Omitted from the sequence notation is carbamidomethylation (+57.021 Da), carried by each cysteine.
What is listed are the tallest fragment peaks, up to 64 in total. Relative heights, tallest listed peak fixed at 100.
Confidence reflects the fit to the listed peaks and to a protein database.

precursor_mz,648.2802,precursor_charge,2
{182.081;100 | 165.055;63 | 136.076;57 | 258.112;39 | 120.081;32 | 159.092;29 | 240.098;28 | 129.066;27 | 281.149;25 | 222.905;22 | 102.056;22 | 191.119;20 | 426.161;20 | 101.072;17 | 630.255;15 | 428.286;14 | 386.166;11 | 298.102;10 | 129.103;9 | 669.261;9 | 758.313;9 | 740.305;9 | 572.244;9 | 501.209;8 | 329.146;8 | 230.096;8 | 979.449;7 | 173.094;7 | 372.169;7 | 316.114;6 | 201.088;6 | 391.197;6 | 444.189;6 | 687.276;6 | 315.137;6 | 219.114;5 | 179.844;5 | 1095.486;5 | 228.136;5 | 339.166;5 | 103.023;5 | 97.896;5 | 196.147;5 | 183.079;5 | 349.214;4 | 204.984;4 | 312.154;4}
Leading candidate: EADAGWGAEQVY, firm
Mods: none; Chemical formula: C57H78N14O21; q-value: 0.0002; Taxon: Verticillium dahliae; Neutral mass: 1294.546 Da
Annotated peaks: y1 = 182.08, Y immonium = 136.08, W immonium = 159.09, int. AG = 129.07, y2 = 281.15, a1 = 102.06, b5-H2O = 426.16, Q immonium = 101.07, b6 = 630.26, int. GAEQ = 386.17, b3-H2O = 298.10, b7-H2O = 669.26, b8 = 758.31, b8-H2O = 740.31, int. AEQ = 329.15, a2 = 173.09, int. AGWG = 372.17, b3 = 316.11, b2 = 201.09, y3-H2O = 391.20, int. WGAE = 444.19, b7 = 687.28, y10 = 1095.49, int. QV = 228.14, b2-H2O = 183.08

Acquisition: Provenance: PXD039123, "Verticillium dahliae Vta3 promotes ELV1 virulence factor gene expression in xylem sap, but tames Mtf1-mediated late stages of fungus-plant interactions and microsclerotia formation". Sample species: Verticillium dahliae JR2. The sample: strain: JR2; material: mycelium; medium: potato dextrose medium; time: 5 days growth; extract: GFP-Trap pull-down eluate. The digest was prepared with trypsin. Instrument = Q Exactive HF. Multiply charged fragments may be listed at their singly charged m/z, since the data were charge-deconvoluted.